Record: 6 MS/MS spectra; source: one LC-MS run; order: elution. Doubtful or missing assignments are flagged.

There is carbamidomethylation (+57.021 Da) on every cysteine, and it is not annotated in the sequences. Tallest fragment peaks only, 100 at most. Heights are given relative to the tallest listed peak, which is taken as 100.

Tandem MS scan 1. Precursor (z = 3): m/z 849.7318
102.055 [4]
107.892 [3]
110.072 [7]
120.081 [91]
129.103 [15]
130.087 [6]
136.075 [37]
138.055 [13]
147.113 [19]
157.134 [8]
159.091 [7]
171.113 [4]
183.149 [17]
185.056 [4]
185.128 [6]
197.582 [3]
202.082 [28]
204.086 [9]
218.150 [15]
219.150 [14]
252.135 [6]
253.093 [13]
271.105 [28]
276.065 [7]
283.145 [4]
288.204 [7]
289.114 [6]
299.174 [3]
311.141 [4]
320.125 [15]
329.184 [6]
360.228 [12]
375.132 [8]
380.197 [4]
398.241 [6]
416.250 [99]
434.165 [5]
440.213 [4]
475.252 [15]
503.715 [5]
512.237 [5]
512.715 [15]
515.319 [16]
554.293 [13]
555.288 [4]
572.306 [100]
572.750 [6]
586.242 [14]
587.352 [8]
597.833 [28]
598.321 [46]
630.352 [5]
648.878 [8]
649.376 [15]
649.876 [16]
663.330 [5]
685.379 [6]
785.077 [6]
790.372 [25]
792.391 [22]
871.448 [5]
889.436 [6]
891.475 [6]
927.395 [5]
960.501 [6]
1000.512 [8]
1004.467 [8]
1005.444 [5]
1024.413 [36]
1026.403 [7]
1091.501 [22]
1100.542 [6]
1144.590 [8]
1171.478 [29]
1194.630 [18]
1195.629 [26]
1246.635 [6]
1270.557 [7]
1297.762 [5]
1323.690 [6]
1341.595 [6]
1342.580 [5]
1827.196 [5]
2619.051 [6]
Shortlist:
* GADRMSSFGDFVALSDVCDVPTAK at M+2 (0.99)
Peak labels:
120.08  F immonium
129.10  y1-H2O
130.09  y1-NH3
147.11  y1
218.15  y2
320.13  int. FGD
375.13  int. DVC
398.24  y4-H2O
416.25  y4
503.72  b10-H2O^2
512.72  b10^2
515.32  y5
586.24  b11^2
630.35  y6
790.37  y7
871.45  y8-H2O
889.44  y8
1004.47  y9
1024.41  b10
1091.50  y10
1171.48  b11
1270.56  b12
1341.60  b13

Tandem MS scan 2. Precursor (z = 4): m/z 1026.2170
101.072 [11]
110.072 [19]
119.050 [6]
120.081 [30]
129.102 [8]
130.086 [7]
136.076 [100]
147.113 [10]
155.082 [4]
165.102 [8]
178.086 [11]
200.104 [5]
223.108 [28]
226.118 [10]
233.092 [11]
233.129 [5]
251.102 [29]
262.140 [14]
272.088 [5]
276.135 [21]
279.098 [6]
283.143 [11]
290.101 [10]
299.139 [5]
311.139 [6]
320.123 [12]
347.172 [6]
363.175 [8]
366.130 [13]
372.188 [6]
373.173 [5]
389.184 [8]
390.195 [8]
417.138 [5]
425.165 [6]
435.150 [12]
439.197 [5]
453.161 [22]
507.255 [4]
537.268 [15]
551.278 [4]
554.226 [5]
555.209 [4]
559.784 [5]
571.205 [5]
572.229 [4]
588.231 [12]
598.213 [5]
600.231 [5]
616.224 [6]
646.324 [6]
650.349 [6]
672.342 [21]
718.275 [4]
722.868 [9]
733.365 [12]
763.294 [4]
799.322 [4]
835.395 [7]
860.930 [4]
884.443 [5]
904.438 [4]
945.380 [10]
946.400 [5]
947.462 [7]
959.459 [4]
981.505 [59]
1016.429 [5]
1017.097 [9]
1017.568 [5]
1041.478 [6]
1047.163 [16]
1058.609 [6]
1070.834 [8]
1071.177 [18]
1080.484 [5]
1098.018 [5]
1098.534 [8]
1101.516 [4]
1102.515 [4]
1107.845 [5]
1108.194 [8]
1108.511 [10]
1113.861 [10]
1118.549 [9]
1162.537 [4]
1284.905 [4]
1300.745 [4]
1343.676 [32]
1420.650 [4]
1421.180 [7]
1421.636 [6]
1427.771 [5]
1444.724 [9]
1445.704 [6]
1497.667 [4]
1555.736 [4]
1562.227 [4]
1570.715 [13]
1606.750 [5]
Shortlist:
* YSSDYFQAPSDYRYYPYQSFQ(+0.98)TPQHPSFLFQDK (0.55)
* YSSDYFQAPSDYRYYPYQSFQTPQHPSFLFQDK at M+1 (0.30)
* YSSDYFQAPSDYRYYPYQ(+0.98)SFQTPQHPSFLFQDK (0.05)
Either deamidation, or the instrument picked a heavier isotope.
Peak labels for the leading candidate:
101.07  Q immonium
110.07  H immonium
120.08  F immonium
129.10  y1-H2O
130.09  y1-NH3
136.08  Y immonium
147.11  y1
200.10  int. QA
223.11  a2
226.12  int. PQ
233.09  b2-H2O
251.10  b2
262.14  y2
272.09  int. SSD-H2O
276.14  int. FQ
279.10  int. DY
283.14  int. YF-CO
290.10  int. SSD
311.14  int. YF
320.12  b3-H2O
347.17  int. FQA
363.18  int. PQH
366.13  int. SDY
372.19  y3-H2O
373.17  y3-NH3
389.18  int. PYQ
390.20  y3
425.17  a4
435.15  b4-H2O
439.20  int. YFQ
453.16  b4
537.27  y4
551.28  y9-NH3^2
554.23  int. DYFQ
559.78  y9^2
588.23  a5
598.21  b5-H2O
616.22  b5
650.35  y5
672.34  y11^2
722.87  y12^2
763.29  b6
860.93  y14^2
884.44  y7
904.44  y15^2
945.38  b8-NH3
959.46  y16-H2O^2
981.51  y8
1041.48  y17-NH3^2
1071.18  y26^3
1098.53  y18^2
1113.86  y27^3
1118.55  y9
1343.68  y11
1421.18  y22^2
1444.72  y12
1555.74  y13-H2O
1562.23  y25-NH3^2
1570.72  y25^2

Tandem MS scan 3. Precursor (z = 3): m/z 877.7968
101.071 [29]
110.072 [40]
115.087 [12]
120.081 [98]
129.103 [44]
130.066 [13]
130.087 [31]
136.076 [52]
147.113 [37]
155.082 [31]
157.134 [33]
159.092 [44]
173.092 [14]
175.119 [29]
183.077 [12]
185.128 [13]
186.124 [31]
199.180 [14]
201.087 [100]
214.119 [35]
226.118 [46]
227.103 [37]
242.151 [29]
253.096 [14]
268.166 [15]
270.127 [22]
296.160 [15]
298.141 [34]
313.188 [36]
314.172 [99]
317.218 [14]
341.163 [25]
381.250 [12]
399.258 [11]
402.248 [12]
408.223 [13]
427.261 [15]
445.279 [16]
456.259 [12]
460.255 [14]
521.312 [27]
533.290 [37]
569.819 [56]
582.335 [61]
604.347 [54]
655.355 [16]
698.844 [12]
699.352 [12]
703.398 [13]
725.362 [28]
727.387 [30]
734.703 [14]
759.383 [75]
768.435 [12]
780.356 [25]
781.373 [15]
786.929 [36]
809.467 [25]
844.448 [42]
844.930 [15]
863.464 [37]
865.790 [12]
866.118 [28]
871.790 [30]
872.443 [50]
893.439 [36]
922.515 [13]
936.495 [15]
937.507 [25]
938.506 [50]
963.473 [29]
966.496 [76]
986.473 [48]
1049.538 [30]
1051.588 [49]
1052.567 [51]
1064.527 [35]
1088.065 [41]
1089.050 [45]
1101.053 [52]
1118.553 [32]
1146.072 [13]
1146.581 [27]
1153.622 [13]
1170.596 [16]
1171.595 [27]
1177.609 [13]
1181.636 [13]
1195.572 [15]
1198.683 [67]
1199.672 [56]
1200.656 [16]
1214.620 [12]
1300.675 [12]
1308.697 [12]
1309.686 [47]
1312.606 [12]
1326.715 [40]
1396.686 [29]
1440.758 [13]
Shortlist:
* ALRDAGLAVRDVSELTGFPEMLGGR at M+1 (0.60)
* AIRDAGLAVRDVSELTGFPEMLGGR at M+1 (0.35)
These differ only by I and L, which have the same mass.
Peak labels for the leading candidate:
120.08  F immonium
157.13  a2
175.12  y1
185.13  b2
242.15  int. AGL
313.19  int. AGLA
402.25  y4
456.26  b4
533.29  y5
569.82  b11^2
727.39  b14^2
759.38  y7
768.44  b8
871.79  parent-NH3^3
936.50  b18^2
963.47  y9
1049.54  b20^2
1052.57  y20^2
1064.53  y10
1088.07  y21^2
1171.60  b22^2
1177.61  y11
1214.62  y23-H2O^2

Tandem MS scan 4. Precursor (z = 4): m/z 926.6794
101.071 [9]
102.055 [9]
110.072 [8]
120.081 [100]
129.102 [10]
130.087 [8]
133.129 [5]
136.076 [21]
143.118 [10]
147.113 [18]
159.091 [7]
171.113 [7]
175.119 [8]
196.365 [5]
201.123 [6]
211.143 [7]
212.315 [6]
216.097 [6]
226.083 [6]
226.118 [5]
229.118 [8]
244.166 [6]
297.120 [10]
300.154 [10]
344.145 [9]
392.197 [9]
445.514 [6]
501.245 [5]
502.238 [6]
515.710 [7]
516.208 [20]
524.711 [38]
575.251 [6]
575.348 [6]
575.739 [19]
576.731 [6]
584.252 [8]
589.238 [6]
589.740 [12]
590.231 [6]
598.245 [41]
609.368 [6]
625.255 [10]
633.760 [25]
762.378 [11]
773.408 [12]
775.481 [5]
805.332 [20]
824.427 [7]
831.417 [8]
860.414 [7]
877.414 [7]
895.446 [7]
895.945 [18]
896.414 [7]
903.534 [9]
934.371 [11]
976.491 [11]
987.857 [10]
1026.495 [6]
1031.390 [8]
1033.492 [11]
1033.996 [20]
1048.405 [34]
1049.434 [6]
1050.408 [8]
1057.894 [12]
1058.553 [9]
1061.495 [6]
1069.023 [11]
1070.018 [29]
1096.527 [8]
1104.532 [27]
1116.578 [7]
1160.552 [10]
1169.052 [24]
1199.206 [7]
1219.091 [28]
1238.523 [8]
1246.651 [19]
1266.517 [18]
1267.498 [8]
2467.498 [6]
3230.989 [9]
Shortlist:
* QMREMEENFAVEAANYQDTIGRLQDEIQNMK at M+2 (0.98)
Peak labels:
101.07  a1
102.06  E immonium
120.08  F immonium
129.10  y1-H2O
130.09  y1-NH3
136.08  Y immonium
143.12  int. AV-CO
147.11  y1
171.11  int. AV
201.12  int. VE-CO
229.12  int. VE
300.15  int. AVE
392.20  y3
515.71  b8-H2O^2
516.21  b8-NH3^2
524.71  b8^2
589.24  b9-H2O^2
589.74  b9-NH3^2
598.25  b9^2
625.26  b10-NH3^2
633.76  b10^2
762.38  y6
773.41  y13^2
805.33  b6
877.41  y7
934.37  b7
976.49  y16^2
1031.39  b8-NH3
1033.49  y17^2
1034.00  y17^2 13C
1048.41  b8
1061.50  b27^3
1069.02  y18^2
1104.53  y19^2
1160.55  y20-NH3^2
1169.05  y20^2
1238.52  a10
1266.52  b10

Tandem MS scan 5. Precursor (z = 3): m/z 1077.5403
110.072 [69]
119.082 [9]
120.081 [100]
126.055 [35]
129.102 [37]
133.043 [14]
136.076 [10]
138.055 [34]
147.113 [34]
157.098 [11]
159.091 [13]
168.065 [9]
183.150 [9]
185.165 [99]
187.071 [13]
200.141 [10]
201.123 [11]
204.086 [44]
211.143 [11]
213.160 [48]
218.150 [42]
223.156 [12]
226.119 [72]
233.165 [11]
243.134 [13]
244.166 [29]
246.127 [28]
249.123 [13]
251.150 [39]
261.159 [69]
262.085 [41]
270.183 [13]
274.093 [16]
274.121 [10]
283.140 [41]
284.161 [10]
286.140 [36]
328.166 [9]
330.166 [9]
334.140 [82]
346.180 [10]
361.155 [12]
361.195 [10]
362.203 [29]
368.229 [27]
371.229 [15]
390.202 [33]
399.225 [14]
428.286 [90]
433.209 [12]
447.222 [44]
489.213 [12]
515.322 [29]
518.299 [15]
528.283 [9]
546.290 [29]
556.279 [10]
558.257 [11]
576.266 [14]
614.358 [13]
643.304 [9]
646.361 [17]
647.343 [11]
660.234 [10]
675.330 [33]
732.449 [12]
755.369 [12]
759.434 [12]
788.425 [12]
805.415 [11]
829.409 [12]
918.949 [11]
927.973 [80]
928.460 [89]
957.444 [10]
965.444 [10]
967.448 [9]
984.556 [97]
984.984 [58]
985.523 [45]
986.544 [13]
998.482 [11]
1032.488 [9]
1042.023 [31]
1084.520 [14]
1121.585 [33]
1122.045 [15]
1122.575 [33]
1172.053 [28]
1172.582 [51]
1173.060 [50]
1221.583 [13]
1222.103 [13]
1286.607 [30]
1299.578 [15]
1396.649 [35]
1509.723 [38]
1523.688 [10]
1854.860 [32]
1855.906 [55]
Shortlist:
* LVGEFLEVTCINPTFICDHPQ(+0.98)IMSPLAK (0.20)
* LVGEFLEVTCIN(+0.98)PTFICDHPQIMSPLAK (0.15)
* anything else (0.65)
Localization is not certain.
Peak labels for the leading candidate:
110.07  H immonium
120.08  F immonium
129.10  y1-H2O
133.04  C(cam) immonium
147.11  y1
185.17  a2
200.14  y2-H2O
201.12  y2-NH3
213.16  b2
218.15  y2
270.18  b3
286.14  int. VGE
330.17  int. EVT
334.14  int. GEF
361.16  int. VTC
371.23  a4
390.20  int. EFL
399.23  b4
428.29  y4
433.21  int. VGEF
447.22  int. GEFL
489.21  int. TCIN
515.32  y5
518.30  a5
528.28  b5-H2O
546.29  b5
558.26  int. PQ(+0.98)IMS
646.36  y6
759.43  y7
788.43  b7
829.41  y14^2
928.46  y16^2
985.52  y9
1042.02  y18^2
1122.05  y19^2
1172.05  b20^2
1172.58  y20^2
1222.10  y21^2
1286.61  y22^2
1509.72  y26^2
1855.91  y16

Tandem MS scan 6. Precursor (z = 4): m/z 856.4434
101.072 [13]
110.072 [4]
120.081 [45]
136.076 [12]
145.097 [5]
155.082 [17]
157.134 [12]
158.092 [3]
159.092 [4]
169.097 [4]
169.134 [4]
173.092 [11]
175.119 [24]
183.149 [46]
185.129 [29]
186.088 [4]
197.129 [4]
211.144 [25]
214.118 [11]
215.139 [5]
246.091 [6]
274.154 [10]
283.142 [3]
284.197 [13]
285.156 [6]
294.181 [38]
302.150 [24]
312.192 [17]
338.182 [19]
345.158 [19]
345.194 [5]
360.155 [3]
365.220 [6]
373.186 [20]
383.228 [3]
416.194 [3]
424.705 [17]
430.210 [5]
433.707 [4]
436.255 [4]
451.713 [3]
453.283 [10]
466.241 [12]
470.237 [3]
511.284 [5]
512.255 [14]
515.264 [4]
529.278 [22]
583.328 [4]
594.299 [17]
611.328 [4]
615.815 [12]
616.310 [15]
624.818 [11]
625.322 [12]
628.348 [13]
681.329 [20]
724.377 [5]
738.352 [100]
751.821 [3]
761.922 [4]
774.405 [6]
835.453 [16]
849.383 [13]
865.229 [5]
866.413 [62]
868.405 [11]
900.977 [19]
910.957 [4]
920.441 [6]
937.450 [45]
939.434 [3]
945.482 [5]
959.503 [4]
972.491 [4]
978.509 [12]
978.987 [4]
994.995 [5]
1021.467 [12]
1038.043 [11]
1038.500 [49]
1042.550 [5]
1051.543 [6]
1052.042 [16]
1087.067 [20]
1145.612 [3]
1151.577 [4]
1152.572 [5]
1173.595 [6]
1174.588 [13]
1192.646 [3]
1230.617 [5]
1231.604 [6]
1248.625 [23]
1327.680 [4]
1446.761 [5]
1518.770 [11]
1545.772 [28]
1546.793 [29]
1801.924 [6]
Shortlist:
* LAVNMVPFPRLHFFMPGFAPLTAQGSQQYR at M+2 (0.99)
Peak labels:
101.07  Q immonium
110.07  H immonium
120.08  F immonium
136.08  Y immonium
145.10  int. TA-CO
155.08  int. PG
157.13  a2
158.09  y1-NH3
169.10  int. AP
169.13  int. VP-CO
173.09  int. TA
175.12  y1
183.15  int. PL-CO
185.13  b2
186.09  int. QG
197.13  int. VP
211.14  int. PL
214.12  int. VN
215.14  int. LT
246.09  int. NM
284.20  b3
285.16  int. AVN
294.18  int. PLT-H2O
302.15  int. PGF
312.19  int. PLT
338.18  y2
345.16  int. VNM
373.19  int. PGFA
383.23  int. APLT
416.19  int. AVNM
424.71  y7-H2O^2
433.71  y7^2
466.24  y3
470.24  int. PGFAP
511.28  int. PLTAQ
512.26  b5-NH3
529.28  b5
594.30  y4
611.33  b6-NH3
615.82  y11-H2O^2
616.31  y11-NH3^2
624.82  y11^2
625.32  y11^2 13C
628.35  b6
681.33  y5
738.35  y6
761.92  b13^2
835.45  b14^2
849.38  y7-NH3
866.41  y7
900.98  b15^2
937.45  y8
1021.47  y9-NH3
1038.50  y9
1042.55  b18-H2O^2
1051.54  b18^2
1052.04  b18^2 13C
1087.07  b19^2
1151.58  y10
1152.57  y10 13C
1230.62  y11-H2O
1231.60  y11-NH3
1248.63  y11

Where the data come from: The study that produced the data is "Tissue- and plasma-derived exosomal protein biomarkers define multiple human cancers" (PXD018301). The study's record names Homo sapiens and Mus musculus. Exosomes from conditioned media were isolated by sequential centrifugation and 100,000 xg ultracentrifugation; proteins were reduced, alkylated, and digested with LysC/trypsin, desalted on C18, and analysed by nano-LC-MS/MS on Q Exactive instruments. Conditions of this sample: material: exosomes from cell culture supernatant; extract: sequential ultracentrifugation, tryptic digest. The proteins underwent trypsin digestion. Fragmentation technique: HCD.